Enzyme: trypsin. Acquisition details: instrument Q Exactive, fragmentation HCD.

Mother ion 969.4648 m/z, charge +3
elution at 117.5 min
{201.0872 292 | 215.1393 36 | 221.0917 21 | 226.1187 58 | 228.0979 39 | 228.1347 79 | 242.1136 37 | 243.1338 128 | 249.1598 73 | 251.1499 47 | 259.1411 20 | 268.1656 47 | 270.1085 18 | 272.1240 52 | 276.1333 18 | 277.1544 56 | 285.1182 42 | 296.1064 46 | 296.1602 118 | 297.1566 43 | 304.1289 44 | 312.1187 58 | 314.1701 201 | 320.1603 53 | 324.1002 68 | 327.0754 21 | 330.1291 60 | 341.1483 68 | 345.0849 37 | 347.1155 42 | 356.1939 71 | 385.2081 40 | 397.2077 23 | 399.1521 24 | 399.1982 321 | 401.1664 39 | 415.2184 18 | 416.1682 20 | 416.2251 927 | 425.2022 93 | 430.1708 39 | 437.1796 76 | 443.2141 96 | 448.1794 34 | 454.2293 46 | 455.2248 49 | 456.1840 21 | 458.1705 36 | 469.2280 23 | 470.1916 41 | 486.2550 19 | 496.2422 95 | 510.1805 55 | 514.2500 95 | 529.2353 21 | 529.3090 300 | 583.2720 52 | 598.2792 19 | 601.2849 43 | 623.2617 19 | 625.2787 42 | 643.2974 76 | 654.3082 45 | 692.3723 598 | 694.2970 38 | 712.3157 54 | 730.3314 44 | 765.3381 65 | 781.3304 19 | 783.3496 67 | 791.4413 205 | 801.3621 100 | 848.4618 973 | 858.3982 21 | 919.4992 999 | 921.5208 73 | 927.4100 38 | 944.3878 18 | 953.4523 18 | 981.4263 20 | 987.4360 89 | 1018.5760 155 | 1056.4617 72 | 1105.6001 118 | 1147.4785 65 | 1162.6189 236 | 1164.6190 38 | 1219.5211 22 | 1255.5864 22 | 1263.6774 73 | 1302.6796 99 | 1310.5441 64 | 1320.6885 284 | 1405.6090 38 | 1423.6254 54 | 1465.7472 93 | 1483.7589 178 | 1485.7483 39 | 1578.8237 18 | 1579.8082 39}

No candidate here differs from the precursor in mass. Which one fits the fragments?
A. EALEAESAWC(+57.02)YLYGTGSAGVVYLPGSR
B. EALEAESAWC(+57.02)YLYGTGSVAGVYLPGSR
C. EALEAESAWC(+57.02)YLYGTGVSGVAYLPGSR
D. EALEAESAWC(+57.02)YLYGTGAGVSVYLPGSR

The answer is B. Matches among the b and y ions: 21 for A, 23 for B, 20 for C and 20 for D.

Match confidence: almost certain, 99%
Assigned peaks: b2 at 201.0872 | internal LE-CO at 215.1393 | internal YG at 221.0917 | internal VAG at 228.1347 | internal PGS at 242.1136 | internal LE at 243.1338 | internal YL-CO at 249.1598 | internal LPG at 268.1656 | internal YL at 277.1544 | internal C(+57.02)Y-CO at 296.1064 | b3-H2O at 296.1602 | internal EAE-H2O at 312.1187 | b3 at 314.1701 | internal GVY at 320.1603 | internal C(+57.02)Y at 324.1002 | internal EAE at 330.1291 | internal WC(+57.02) at 347.1155 | internal ALEA at 385.2081 | y4-NH3 at 399.1982 | a4 at 415.2184 | y4 at 416.2251 | b4-H2O at 425.2022 | b4 at 443.2141 | a5 at 486.2550 | b5-H2O at 496.2422 | internal WC(+57.02)Y at 510.1805 | b5 at 514.2500 | y5 at 529.3090 | internal WC(+57.02)YL at 623.2617 | b6-H2O at 625.2787 | b6 at 643.2974 | y6 at 692.3723 | b7-H2O at 712.3157 | b7 at 730.3314 | b8-H2O at 783.3496 | y7 at 791.4413 | b8 at 801.3621 | y8 at 848.4618 | y9 at 919.4992 | b9 at 987.4360 | y10 at 1018.5760 | y11 at 1105.6001 | b10 at 1147.4785 | y12 at 1162.6189 | y13 at 1263.6774 | y14-H2O at 1302.6796 | b11 at 1310.5441 | y14 at 1320.6885 | b12-H2O at 1405.6090 | b12 at 1423.6254 | y15-H2O at 1465.7472 | y15 at 1483.7589 | y16-H2O at 1578.8237 | y16-NH3 at 1579.8082